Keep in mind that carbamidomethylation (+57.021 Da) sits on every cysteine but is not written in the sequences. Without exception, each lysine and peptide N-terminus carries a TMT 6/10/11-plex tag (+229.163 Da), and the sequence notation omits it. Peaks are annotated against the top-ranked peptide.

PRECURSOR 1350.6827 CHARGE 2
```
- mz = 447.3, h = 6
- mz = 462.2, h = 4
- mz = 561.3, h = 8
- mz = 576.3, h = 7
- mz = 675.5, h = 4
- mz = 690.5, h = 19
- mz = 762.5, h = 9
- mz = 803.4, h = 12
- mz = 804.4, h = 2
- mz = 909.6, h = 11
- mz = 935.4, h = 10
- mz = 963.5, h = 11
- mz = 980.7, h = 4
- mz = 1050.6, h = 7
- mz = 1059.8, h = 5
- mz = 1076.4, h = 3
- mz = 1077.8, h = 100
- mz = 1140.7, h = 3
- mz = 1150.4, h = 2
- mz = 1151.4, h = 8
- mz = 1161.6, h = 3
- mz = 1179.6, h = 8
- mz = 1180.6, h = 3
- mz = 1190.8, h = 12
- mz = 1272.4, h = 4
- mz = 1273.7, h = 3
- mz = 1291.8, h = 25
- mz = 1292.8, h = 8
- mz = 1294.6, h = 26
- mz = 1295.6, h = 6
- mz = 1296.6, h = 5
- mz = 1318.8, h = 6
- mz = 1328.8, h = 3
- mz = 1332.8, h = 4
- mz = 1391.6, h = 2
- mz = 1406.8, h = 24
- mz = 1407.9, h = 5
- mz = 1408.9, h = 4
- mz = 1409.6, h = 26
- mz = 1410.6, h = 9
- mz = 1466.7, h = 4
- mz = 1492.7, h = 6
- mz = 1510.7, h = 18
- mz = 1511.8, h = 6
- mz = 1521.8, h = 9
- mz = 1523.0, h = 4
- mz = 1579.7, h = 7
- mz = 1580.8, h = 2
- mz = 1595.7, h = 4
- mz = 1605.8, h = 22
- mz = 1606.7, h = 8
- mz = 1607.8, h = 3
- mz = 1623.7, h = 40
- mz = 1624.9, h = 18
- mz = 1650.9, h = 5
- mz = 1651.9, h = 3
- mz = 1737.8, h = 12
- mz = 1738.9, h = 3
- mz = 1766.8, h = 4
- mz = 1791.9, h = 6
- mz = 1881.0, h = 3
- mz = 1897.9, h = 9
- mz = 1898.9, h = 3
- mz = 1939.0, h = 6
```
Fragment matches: y2 (447.3), y3 (576.3), y4 (675.5), y5 (762.5), y6 (909.6), y7 (980.7), y8 (1077.8), y9 (1190.8), y10 (1291.8), y11 (1406.8), y12 (1521.8), y13 (1650.9), y14 (1737.8), y15 (1897.9), b2 (462.2), b3 (561.3), b4 (690.5), b5 (803.4), b6 (963.5), b7 (1050.6), b8 (1179.6), b9 (1294.6), b10 (1409.6), b11 (1510.7), b12 (1623.7), b14 (1791.9), b15 (1939.0), y8-H2O (1059.8), y10-H2O (1273.7), y15-NH3 (1881.0), b8-H2O (1161.6), b10-H2O (1391.6), b11-H2O (1492.7), b12-H2O (1605.8), a6 (935.4), a12 (1595.7), b5 iso1 (804.4), b8 iso1 (1180.6), y10 iso1 (1292.8), b9 iso1 (1295.6), y11 iso1 (1407.9), b10 iso1 (1410.6), b11 iso1 (1511.8), b12-H2O iso1 (1606.7), b12 iso1 (1624.9), y13 iso1 (1651.9), y14 iso1 (1738.9), y15 iso1 (1898.9)
Best match: TMVELCSEDDTLPAFSVEAK (99%)
Formula: C111[13C]8H192N24[15N]2O40S2
Theoretical neutral mass: 2699.3440 Da
Backbone bonds with an ion: 17 of 19
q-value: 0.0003
Protein: IgGFc-binding protein (FCGBP, Q9Y6R7)
Precursor neutral mass: 2699.351 Da
Termini: one end was not made by the enzyme

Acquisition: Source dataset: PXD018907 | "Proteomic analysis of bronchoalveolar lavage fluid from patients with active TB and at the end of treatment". The material is from Homo sapiens. Conditions of this sample: material: bronchoalveolar lavage fluid supernatant; mixed groups: active TB pretreatment and end of treatment in one TMT set; extract: albumin and IgG depleted, C18 StageTip fractionated peptides; fraction: fraction 3. Proteolysis was carried out with trypsin. How were the spectra acquired? On Orbitrap Fusion Lumos, using CID. MS2 resolution: low (0.5 m/z tolerance).